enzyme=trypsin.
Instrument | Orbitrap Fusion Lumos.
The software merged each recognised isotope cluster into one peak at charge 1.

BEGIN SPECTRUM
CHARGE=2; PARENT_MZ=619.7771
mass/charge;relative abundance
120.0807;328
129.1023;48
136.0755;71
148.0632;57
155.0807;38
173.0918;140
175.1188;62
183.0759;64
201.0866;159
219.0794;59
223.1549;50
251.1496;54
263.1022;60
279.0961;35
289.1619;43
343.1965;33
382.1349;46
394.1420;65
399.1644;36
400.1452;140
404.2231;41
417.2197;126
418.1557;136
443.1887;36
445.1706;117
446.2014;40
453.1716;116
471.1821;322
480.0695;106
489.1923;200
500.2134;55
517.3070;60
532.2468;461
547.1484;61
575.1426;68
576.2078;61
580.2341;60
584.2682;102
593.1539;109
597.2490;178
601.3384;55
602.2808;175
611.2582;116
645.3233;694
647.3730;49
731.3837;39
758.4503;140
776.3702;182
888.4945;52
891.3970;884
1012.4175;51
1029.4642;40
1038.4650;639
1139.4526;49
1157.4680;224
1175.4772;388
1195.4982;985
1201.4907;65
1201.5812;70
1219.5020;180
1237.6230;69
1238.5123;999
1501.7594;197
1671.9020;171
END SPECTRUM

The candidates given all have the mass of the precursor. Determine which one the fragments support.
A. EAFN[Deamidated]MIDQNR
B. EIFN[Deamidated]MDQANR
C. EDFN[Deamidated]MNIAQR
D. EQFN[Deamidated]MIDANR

A, peptide EAFN[Deamidated]MIDQNR. b and y ions matched: 9 for A, 2 for B, 2 for C and 2 for D.

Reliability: very high
Peak annotations: {"120.08": "F immonium", "173.09": "a2+", "175.12": "y1+", "183.08": "b2-H2O+", "201.09": "b2+", "289.16": "y2+", "394.14": "int FN[Deamidated]M", "417.22": "y3+", "445.17": "b4-H2O+", "446.20": "y7++", "532.25": "y4+", "576.21": "b5-H2O+", "611.26": "precursor-NH3++", "776.37": "y6+", "891.40": "y7+", "1038.47": "y8+"}